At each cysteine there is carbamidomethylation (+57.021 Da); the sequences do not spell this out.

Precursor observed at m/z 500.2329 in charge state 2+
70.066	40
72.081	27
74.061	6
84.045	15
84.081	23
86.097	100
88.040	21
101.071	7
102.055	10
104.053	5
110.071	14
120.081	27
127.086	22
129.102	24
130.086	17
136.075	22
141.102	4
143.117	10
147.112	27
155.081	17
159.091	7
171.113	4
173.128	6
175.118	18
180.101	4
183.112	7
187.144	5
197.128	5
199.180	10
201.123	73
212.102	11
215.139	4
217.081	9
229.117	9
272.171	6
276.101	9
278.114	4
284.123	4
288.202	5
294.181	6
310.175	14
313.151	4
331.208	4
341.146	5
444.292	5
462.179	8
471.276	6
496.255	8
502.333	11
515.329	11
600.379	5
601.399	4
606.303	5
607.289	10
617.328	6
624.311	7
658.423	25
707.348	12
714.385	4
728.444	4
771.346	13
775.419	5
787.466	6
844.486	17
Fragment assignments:
- 147.112: y(1)
- 310.175: y(2)
- 496.255: y(3)
- 624.311: y(4)
- 771.346: y(5)
- 229.117: b(2)
- 129.102: y(1)-H2O
- 130.086: y(1)-NH3
- 606.303: y(4)-H2O
- 607.289: y(4)-NH3
- 707.348: y(5)-CH4SO
- 88.040: a(1)
- 201.123: a(2)
- 462.179: int(M[Oxidation]QW)
- 84.045: imm Q-NH3
- 84.081: imm K-NH3
- 86.097: imm L/I
- 101.071: imm Q
- 104.053: imm M
- 136.075: imm Y
- 159.091: imm W
Candidate: DLM[Oxidation]QWYK
Confidence: 0.99
Calculated monoisotopic mass: 998.4532 Da | Cleavages seen: 5 of 6 | Protein: Serine/threonine-protein phosphatase 5 (Ppp5c, Q60676) | Location: 193-199 | Protein's organism: Mus musculus | Observed mass: 998.451 Da | Stretches of unproven order: D1-L2

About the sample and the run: This one is from Mus musculus. Experimental condition: material: whole brain; genotype: wild type (Grb2 fl/fl control). The proteins were cleaved with trypsin. Instrument and fragmentation method: Q Exactive Plus, HCD.